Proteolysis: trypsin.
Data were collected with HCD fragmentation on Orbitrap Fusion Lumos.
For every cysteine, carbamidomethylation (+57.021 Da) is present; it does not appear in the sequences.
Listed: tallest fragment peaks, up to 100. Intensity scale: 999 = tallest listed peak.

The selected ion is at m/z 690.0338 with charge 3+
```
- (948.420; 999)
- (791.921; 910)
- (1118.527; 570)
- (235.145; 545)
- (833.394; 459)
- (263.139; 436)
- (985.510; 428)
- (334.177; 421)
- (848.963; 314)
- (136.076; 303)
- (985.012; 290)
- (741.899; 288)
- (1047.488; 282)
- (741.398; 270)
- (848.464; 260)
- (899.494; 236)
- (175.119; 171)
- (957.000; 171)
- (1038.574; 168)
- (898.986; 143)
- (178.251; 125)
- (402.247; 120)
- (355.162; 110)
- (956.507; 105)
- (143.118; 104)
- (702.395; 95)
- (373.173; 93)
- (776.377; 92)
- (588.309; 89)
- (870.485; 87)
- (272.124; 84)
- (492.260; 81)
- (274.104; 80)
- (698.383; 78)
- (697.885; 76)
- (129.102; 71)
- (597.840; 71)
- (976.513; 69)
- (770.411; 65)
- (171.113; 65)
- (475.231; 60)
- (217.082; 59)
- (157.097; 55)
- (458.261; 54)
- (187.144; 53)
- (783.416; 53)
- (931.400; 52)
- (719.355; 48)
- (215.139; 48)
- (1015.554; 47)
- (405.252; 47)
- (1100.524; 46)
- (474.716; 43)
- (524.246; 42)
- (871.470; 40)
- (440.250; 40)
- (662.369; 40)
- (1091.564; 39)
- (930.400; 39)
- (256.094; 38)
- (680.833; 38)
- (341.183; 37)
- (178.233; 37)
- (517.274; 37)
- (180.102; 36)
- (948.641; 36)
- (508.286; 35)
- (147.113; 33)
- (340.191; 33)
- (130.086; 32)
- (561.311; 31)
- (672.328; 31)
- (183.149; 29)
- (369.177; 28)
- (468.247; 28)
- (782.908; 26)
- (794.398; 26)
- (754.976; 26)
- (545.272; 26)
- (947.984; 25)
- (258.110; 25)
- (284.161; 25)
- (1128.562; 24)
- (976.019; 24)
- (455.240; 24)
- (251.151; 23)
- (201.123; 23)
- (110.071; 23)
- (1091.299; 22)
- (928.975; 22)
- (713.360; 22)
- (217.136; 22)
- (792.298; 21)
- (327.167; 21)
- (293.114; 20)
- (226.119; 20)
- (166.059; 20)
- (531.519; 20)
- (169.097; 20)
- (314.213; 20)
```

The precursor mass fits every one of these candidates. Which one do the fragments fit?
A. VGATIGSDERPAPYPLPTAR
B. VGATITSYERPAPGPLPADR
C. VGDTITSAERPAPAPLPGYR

C
b and y ions matched: 5 for A, 5 for B and 17 for C.

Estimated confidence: almost certain
Peak assignments: 129.102 a2 | 136.076 Y immonium | 157.097 b2 | 175.119 y1 | 256.094 internal GDT-H2O | 272.124 b3 | 274.104 internal GDT | 355.162 b4-H2O | 373.173 b4 | 468.247 b5-H2O | 475.231 y4-NH3 | 492.260 y4 | 597.840 y11^2+ | 662.369 y12^2+ | 697.885 y13^2+ | 698.383 y13^2+ 13C | 702.395 y6 | 741.398 y14^2+ | 741.899 y14^2+ 13C | 783.416 y15-NH3^2+ | 791.921 y15^2+ | 848.464 y16^2+ | 848.963 y16^2+ 13C | 870.485 y8 | 898.986 y17^2+ | 899.494 y17^2+ 13C | 947.984 y18-NH3^2+ | 956.507 y18^2+ | 985.012 y19^2+ | 985.510 y19^2+ 13C | 1038.574 y10